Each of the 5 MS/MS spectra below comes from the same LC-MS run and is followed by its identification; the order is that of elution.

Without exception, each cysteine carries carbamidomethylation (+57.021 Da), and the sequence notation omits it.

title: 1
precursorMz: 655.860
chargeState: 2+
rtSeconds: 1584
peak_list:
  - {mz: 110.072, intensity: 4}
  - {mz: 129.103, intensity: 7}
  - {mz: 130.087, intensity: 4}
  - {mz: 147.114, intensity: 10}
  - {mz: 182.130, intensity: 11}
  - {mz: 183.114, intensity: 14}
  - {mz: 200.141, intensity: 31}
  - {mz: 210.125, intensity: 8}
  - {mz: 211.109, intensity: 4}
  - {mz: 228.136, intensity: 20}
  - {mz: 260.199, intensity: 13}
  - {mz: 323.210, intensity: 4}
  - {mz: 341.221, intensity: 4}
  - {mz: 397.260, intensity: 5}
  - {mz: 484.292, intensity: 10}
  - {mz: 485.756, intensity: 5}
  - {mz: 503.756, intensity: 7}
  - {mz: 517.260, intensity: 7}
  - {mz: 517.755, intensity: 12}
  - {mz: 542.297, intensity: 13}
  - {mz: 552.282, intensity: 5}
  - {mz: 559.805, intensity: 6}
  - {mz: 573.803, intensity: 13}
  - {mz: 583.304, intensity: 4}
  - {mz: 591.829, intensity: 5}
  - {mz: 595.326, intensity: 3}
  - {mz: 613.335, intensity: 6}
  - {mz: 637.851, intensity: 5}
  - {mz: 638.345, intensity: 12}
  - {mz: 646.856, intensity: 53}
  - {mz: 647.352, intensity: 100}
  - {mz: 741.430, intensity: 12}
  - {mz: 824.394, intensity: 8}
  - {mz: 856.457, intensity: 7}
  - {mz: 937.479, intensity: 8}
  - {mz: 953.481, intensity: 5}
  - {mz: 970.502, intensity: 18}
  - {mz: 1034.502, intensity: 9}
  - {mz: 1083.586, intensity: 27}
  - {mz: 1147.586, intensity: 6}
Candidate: QVLNDKESHIK 0.99
Chemical formula: C56H95N17O19; From protein: Melanoma inhibitory activity protein 2 (MIA2, Q96PC5)
Peaks accounted for: immonium H 110.072 | y1-H2O 129.103 | y1-NH3 130.087 | y1 147.114 | a2 200.141 | b2-H2O 210.125 | b2-NH3 211.109 | b2 228.136 | y2 260.199 | b3-H2O 323.210 | b3 341.221 | y3 397.260 | y4 484.292 | y8²⁺ 485.756 | b9-H2O²⁺ 517.260 | b9-NH3²⁺ 517.755 | y9²⁺ 542.297 | b5-H2O 552.282 | b10-H2O²⁺ 573.803 | y10²⁺ 591.829 | y5-H2O 595.326 | y5 613.335 | precursor-H2O²⁺ 646.856 | precursor-NH3²⁺ 647.352 | y6 741.430 | y7 856.457 | y8-NH3 953.481 | y8 970.502 | b9-NH3 1034.502 | y9 1083.586 | b10-NH3 1147.586

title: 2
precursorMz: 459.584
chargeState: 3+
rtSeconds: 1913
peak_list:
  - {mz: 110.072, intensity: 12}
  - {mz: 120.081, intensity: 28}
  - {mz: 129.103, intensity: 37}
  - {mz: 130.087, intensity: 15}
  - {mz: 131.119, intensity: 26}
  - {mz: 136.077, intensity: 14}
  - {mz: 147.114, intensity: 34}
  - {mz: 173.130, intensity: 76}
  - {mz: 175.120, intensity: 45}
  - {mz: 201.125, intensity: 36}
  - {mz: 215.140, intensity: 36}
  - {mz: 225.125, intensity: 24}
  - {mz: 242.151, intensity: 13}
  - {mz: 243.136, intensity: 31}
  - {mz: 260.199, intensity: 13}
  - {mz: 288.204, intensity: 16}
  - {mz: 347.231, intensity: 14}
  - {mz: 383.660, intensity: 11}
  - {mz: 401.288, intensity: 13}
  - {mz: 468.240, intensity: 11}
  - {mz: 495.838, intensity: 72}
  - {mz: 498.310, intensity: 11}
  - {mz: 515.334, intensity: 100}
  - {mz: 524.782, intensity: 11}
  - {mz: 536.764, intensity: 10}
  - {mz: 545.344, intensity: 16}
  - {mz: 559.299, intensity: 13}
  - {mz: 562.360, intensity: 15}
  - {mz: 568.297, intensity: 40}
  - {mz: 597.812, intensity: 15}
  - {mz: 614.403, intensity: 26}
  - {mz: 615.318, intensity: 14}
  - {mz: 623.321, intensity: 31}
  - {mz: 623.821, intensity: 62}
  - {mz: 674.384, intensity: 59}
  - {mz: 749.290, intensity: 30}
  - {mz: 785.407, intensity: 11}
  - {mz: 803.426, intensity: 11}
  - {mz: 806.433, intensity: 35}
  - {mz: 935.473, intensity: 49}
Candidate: IQSLEDESKSLK 0.99
Chemical formula: C58H101N15O23
Peaks accounted for: y1-H2O 129.103 | y1-NH3 130.087 | y1 147.114 | b2-NH3 225.125 | b2 242.151 | y2 260.199 | y3 347.231 | y8²⁺ 468.240 | y9²⁺ 524.782 | y10-H2O²⁺ 559.299 | y5 562.360 | y10²⁺ 568.297 | y11-H2O²⁺ 623.321 | y11-NH3²⁺ 623.821 | y7 806.433 | y8 935.473

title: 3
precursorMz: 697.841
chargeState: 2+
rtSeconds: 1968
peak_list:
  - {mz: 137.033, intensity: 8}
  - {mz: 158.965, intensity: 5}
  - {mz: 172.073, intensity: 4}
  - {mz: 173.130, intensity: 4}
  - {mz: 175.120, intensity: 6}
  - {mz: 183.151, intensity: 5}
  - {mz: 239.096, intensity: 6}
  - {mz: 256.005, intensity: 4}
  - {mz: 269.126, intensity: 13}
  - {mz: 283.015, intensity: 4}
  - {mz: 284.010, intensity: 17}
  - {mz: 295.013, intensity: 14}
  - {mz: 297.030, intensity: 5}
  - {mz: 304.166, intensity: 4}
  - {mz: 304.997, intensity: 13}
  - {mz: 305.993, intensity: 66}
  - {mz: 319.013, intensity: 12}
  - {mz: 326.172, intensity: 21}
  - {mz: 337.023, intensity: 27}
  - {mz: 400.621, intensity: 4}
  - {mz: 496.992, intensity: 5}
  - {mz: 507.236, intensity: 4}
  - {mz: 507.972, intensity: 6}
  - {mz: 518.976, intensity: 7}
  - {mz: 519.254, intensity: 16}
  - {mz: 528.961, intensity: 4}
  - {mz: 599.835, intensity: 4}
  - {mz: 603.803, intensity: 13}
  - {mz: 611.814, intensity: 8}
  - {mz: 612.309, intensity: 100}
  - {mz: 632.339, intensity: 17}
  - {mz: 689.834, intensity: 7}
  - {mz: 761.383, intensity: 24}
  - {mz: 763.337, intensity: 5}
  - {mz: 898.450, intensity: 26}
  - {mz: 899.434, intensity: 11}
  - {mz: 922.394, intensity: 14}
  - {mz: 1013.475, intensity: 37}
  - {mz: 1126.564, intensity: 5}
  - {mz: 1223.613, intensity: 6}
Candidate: GNPLDHQ[Deamidated]ITNER 0.99
Chemical formula: C57H91N19O22
Peaks accounted for: b2 172.073 | y1 175.120 | b3 269.126 | y2 304.166 | PLD internal 326.172 | y8²⁺ 507.236 | y4 519.254 | y10-NH3²⁺ 603.803 | y10²⁺ 612.309 | y5 632.339 | y6 761.383 | b7 763.337 | y7 898.450 | y8 1013.475 | y9 1126.564 | y10 1223.613

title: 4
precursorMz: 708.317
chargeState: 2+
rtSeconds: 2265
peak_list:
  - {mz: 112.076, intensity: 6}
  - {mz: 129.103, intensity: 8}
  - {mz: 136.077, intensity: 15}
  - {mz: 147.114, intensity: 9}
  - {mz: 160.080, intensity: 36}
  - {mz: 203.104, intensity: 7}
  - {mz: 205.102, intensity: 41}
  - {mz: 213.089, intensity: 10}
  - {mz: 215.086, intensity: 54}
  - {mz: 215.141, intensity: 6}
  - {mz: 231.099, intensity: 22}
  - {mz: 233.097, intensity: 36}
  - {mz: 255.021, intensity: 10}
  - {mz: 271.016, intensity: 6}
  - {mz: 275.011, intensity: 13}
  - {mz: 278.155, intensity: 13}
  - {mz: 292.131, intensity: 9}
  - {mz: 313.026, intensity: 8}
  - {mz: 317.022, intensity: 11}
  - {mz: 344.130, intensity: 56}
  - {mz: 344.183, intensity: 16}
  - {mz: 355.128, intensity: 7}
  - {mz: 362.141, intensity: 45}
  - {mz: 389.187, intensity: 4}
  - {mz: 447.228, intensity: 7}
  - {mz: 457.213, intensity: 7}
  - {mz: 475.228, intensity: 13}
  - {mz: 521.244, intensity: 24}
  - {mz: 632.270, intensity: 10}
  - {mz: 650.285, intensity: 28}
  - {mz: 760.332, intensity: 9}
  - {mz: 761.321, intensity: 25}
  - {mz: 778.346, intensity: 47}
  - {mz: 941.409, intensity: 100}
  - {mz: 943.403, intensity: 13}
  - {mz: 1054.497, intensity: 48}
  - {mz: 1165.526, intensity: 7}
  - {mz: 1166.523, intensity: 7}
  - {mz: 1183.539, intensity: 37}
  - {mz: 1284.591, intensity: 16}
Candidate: MTELYQENEMK 0.99
Chemical formula: C59H94N14O22S2
Peaks accounted for: y1-H2O 129.103 | immonium Y 136.077 | y1 147.114 | TE-CO internal 203.104 | a2 205.102 | TE-H2O internal 213.089 | b2-H2O 215.086 | TE internal 231.099 | b2 233.097 | y2 278.155 | YQ internal 292.131 | b3-H2O 344.130 | TEL internal 344.183 | b3 362.141 | y3-H2O 389.187 | a4 447.228 | b4-H2O 457.213 | b4 475.228 | y4 521.244 | y5-H2O 632.270 | y5 650.285 | y6-H2O 760.332 | y6-NH3 761.321 | y6 778.346 | y7 941.409 | y8 1054.497 | y9-H2O 1165.526 | y9-H2O isotope 1166.523 | y9 1183.539 | y10 1284.591

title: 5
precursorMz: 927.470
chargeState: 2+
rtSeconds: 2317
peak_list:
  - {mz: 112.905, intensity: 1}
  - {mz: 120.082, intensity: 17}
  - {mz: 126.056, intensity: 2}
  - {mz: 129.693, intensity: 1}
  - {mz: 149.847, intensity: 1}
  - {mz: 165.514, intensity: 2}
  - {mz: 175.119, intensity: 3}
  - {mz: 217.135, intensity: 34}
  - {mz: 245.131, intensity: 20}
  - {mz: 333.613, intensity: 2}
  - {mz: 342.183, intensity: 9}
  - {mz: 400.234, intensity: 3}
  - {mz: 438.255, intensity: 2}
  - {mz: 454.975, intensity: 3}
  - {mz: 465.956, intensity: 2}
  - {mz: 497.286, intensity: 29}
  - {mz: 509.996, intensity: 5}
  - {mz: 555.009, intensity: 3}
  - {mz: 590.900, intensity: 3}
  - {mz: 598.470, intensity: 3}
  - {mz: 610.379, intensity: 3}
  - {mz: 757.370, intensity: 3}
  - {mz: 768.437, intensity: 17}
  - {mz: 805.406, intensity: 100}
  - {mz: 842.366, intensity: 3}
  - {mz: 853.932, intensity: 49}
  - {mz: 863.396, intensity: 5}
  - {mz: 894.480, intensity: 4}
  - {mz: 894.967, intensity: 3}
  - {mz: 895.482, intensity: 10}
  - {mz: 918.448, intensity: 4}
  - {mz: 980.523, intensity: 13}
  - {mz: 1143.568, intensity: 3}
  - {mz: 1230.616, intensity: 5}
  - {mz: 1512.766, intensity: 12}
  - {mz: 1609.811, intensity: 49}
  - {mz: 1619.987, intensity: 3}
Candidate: FPPPGQSYPDSALPPQR 0.99
Chemical formula: C85H124N22O25
Peaks accounted for: immonium F 120.082 | y1 175.119 | a2 217.135 | b2 245.131 | b3 342.183 | y3 400.234 | y4 497.286 | y5 610.379 | y7 768.437 | y15²⁺ 805.406 | y16²⁺ 853.932 | precursor-H2O²⁺ 918.448 | y9 980.523 | y10 1143.568 | y11 1230.616 | y14 1512.766 | y15 1609.811

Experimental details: Source species: Homo sapiens. Ion dissociation was performed by HCD.